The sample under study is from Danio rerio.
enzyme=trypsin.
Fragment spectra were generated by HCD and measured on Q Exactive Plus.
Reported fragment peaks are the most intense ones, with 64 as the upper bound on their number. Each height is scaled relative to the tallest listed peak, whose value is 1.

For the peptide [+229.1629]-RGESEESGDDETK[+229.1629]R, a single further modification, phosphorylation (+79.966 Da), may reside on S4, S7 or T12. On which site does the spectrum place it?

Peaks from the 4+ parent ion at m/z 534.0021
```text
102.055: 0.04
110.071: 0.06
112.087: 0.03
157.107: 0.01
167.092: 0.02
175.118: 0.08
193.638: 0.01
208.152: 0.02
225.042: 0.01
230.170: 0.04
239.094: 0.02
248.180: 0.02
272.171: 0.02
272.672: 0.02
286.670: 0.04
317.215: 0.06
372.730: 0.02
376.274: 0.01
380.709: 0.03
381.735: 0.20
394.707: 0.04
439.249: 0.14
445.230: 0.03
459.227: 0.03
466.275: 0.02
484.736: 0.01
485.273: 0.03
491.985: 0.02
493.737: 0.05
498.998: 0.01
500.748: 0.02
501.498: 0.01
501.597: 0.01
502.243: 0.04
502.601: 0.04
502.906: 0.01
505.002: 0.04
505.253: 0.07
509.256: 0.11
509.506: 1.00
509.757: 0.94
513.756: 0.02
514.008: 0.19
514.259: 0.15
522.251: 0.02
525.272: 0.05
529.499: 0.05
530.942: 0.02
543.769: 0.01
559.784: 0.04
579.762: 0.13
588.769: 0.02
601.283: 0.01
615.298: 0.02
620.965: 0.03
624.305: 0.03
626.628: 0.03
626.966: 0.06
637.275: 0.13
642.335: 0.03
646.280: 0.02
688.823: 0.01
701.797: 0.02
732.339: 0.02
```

site: S7 | peptide: [+229.1629]-RGESEES[+79.9663]GDDETK[+229.1629]R. S7 accounts for b5++ at 394.707 and b6++ at 459.227, which S4 cannot do. Ion evidence (y3++ at 317.215, y4++ at 381.735 and y5++ at 439.249) fits S7, not T12.

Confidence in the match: 99%
Interpreted peaks: 509.506 precursor-H3PO4++++; 509.757 precursor-H3PO4++++ isotope; 381.735 y4++; 439.249 y5++; 579.762 b9-H3PO4++; 637.275 b10-H3PO4++; 175.118 y1+; 317.215 y3++; 529.499 precursor-H2O++++; 493.737 b7-H3PO4++; 525.272 y7++; 286.670 b3++; 230.170 whole tag; 102.055 immonium E; 559.784 y8-H3PO4++; 394.707 b5++; 459.227 b6++; 624.305 y9-H3PO4++; 112.087 immonium R-NH3; 642.335 b4-NH3+; 701.797 b11-H3PO4++; 732.339 y11-H3PO4++; 522.251 b8-H3PO4++; 372.730 y4-H2O++; 193.638 b1++; 688.823 y10-H3PO4++; 157.107 y1-H2O+